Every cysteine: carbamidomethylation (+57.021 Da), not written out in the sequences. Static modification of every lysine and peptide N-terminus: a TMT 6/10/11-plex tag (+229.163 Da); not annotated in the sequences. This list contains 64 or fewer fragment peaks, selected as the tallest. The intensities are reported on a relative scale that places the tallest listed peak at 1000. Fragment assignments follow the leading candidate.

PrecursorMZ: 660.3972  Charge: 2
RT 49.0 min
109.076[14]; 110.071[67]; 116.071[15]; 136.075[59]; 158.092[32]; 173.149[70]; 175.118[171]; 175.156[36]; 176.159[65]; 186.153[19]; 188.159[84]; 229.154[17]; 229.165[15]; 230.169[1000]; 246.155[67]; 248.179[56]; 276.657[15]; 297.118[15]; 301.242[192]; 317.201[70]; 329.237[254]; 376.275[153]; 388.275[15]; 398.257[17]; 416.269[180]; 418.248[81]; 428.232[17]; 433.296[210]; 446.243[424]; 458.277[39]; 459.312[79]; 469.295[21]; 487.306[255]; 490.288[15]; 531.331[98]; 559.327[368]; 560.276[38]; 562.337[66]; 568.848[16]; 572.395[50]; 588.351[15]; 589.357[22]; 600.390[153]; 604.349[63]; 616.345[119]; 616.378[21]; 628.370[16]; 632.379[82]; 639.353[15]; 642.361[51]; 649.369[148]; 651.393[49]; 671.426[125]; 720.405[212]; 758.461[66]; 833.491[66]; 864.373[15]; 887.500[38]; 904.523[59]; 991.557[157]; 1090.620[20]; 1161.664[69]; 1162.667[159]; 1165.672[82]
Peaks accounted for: 376.275: y_1 +K | 433.296: y_2 +G | 562.337: y_3 +E | 649.369: y_4 +S | 720.405: y_5 +A | 833.491: y_6 +I | 904.523: y_7 +A | 991.557: y_8 +S | 329.237: b_1 +V | 416.269: b_2 +S | 487.306: b_3 +A | 600.390: b_4 +I | 671.426: b_5 +A | 758.461: b_6 +S | 887.500: b_7 +E | 398.257: b_2-H2O | 469.295: b_3-H2O | 301.242: a_1 | 388.275: a_2 | 459.312: a_3 | 572.395: a_4 | 651.393: parent-H2O++ | 230.169: whole tag
Sequences that fit:
1. VSAIASEGK, probability 99%
Modified residues: only the fixed ones; Error: -4.8 ppm; Explained intensity: 57%; Bond coverage: 8 of 8; Observed mass: 1318.780 Da

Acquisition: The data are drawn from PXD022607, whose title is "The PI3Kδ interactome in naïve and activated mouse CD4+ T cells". The sample originates from Mus musculus. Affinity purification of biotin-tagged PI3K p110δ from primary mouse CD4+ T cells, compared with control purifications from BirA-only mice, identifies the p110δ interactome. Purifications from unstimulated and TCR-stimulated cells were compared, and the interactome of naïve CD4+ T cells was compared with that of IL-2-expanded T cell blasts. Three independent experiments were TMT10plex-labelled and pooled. Sample conditions: material: CD4+ T cell blasts; extract: streptavidin affinity purification; mixed: p110δ-AviTag vs control pull-down, unstimulated vs TCR-stimulated. Enzyme: trypsin. Tandem mass spectra were obtained on Q Exactive Plus by means of HCD fragmentation.